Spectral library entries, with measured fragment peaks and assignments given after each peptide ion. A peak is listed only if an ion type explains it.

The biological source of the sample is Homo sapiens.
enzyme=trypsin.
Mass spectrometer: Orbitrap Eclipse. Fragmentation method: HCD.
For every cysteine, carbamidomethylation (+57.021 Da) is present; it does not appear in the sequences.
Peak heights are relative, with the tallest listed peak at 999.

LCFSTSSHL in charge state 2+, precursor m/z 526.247
120.081|548 imm. F, 133.043|157 imm. C(cam), 225.098|63 int(SH), 246.127|320 a_2
251.151|92 y_2-18, 269.160|448 y_2, 274.122|562 b_2, 280.109|260 int(CF-28)
308.109|48 int(CF), 338.181|73 y_3-18, 356.193|176 y_3, 443.225|195 y_4
469.705|86 y_8^2+, 613.297|74 y_6-18, 631.302|661 y_6, 760.365|119 y_7-18
778.372|999 y_7, 938.402|286 y_8
ID confidence: almost certain, 99%

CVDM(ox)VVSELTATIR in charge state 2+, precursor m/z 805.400
175.119|196 y_1, 232.111|423 a_2, 260.107|124 b_2, 375.133|292 b_3
522.168|296 b_4, 593.241|198 a_5, 621.238|135 b_5, 890.494|859 y_8
989.557|999 y_9, 1088.628|358 y_10, 1286.688|300 y_12-64, 1350.693|312 y_12
ID confidence: almost certain, 99%

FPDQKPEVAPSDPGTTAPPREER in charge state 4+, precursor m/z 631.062
120.081|177 imm. F, 169.098|23 int(AP), 175.119|72 y_1, 185.092|36 int(PS)
304.159|59 y_2, 341.147|33 int(PDQ), 404.212|93 y_11^3+, 488.208|30 b_4
503.914|205 y_14^3+, 527.592|34 y_15^3+, 528.775|34 y_9^2+, 557.285|71 y_10^2+
596.810|36 y_11-18^2+, 605.811|999 y_11^2+, 663.313|34 y_12^2+, 706.838|126 y_13^2+
746.359|36 y_14-18^2+, 755.366|325 y_14^2+, 766.380|51 y_6-17, 790.885|79 y_15^2+
953.471|94 y_18^2+, 1012.509|78 b_9
ID confidence: almost certain, 99%